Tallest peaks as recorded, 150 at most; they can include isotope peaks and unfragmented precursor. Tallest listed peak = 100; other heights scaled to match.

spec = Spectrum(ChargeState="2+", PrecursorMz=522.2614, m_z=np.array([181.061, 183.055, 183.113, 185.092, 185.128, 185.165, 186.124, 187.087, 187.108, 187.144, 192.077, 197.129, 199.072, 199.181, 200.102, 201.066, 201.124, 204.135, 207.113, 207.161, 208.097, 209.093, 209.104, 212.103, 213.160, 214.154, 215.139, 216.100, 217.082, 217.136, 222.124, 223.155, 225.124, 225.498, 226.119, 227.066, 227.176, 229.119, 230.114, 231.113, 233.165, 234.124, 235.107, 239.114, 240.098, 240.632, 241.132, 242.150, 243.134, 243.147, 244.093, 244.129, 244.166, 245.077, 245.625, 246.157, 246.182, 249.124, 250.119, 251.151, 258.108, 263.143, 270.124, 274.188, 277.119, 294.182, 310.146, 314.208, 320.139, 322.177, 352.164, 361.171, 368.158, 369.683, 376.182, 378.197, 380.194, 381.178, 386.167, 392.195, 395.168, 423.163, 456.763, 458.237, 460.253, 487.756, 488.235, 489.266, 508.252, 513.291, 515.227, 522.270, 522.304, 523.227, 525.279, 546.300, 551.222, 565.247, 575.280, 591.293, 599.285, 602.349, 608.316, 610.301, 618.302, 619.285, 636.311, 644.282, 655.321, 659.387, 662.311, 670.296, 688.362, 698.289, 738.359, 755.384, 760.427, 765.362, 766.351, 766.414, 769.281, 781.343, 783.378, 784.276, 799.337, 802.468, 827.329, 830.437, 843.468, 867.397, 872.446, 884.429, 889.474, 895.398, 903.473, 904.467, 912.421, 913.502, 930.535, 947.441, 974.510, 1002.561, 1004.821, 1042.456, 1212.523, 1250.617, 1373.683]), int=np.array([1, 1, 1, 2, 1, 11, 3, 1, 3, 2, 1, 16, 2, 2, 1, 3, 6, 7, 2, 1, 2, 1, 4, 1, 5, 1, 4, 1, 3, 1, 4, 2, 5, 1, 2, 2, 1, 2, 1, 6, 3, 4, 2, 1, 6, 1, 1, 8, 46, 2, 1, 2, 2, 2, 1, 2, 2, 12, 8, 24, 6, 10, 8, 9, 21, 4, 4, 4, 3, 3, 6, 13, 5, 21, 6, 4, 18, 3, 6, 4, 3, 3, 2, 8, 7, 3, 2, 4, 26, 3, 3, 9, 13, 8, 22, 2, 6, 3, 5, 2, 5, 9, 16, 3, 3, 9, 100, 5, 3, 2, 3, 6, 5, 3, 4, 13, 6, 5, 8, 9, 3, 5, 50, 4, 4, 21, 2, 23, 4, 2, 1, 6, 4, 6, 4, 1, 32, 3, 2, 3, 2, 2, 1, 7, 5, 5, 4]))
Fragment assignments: b2 (251.151); b3 (380.194); b4 (508.252); b5 (636.311); b6 (783.378); b6^2 (392.195); b7 (912.421); y2-18 (243.134); b4-18^2 (245.625); b5-18 (618.302); b5-17 (619.285); b5-17^2 (310.146); b6-18 (765.362); b6-17 (766.351); b7-17 (895.398); a2 (223.155); a5 (608.316); a6 (755.384); a7 (884.429); int EQQ-18 (368.158); int EQQ (386.167); int HEQ (395.168); int HEQQ (523.227)
Top candidate: IHEQQFEL
P(correct): 0.98
Modifications: none
Chemical formula: C47H70N12O15
Mass error: -0.1 ppm
Protein match: Nucleoporin NUP82 (NUP82, P40368)
Location: 553-560
Precursor neutral mass: 1042.508 Da
Termini: one end was not made by the enzyme

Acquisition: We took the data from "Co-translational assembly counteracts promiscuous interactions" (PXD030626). Sample species: Saccharomyces cerevisiae. Sample conditions: material: affinity pull-down eluate. Cleavage enzyme: trypsin. Instrument of acquisition: Orbitrap Fusion Lumos. Charge deconvolution was applied to those fragments whose charge was readable.